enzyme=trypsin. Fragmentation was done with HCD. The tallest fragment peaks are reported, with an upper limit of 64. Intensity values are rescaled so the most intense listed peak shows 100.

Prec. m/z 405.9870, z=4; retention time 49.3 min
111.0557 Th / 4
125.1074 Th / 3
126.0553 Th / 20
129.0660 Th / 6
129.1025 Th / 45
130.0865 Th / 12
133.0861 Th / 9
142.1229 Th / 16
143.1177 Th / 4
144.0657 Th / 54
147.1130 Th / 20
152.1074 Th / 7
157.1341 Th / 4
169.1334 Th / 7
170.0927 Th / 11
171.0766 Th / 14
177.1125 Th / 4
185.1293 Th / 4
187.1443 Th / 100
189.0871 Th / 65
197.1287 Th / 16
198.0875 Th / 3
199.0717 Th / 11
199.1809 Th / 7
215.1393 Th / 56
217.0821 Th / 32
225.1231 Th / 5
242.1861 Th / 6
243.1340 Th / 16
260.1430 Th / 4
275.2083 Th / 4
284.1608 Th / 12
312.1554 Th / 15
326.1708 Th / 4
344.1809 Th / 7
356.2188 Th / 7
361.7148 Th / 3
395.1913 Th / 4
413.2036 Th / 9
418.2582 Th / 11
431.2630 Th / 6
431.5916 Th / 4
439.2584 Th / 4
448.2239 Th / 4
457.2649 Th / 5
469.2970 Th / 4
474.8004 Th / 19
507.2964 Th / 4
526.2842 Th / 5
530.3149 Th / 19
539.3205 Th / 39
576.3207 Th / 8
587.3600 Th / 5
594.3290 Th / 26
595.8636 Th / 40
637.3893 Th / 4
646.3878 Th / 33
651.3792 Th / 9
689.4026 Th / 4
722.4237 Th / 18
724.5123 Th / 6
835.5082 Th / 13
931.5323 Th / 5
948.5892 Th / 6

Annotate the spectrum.
y1 +K = 147.1130 | y2 +K = 275.2083 | y4 +TM = 507.2964 | y5 +S = 594.3290 | y6 +K = 722.4237 | y6++ = 361.7148 | y7 +L = 835.5082 | y7++ = 418.2582 | y8 +I = 948.5892 | y8++ = 474.8004 | y9++ +E = 539.3205 | y10++ +L = 595.8636 | y11++ +T = 646.3878 | y11+++ = 431.2630 | b2 +DT = 217.0821 | y1-H2O = 129.1025 | y1-NH3 = 130.0865 | y5-H2O = 576.3207 | y9-H2O++ = 530.3149 | b2-H2O = 199.0717 | b3-H2O = 312.1554 | b4-H2O = 413.2036 | b5-H2O = 526.2842 | a2 = 189.0871 | internal TL-CO = 187.1443 | internal TL-H2O = 197.1287 | internal TL = 215.1393 | internal LE-H2O = 225.1231 | internal LK = 242.1861 | internal LE = 243.1340 | internal MK = 260.1430 | internal TLE-H2O = 326.1708 | internal TLE = 344.1809 | internal LEI = 356.2188 | internal KSTM = 448.2239 | internal LTLE = 457.2649

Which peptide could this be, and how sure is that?
1) DTLTLEILKSTMKK 99%

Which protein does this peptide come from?
Organic anion transporter 7 (SLC22A9, Q8IVM8), residues 313 to 326.

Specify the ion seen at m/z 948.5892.
m/z 948.5892 is labelled y8, which refers to the last 8 residues (ILKSTMKK), charge 1+.

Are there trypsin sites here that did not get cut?
2 (after K9 and K13).

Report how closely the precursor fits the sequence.
Compared with the calculated m/z (405.9865), the error amounts to +1.3 ppm.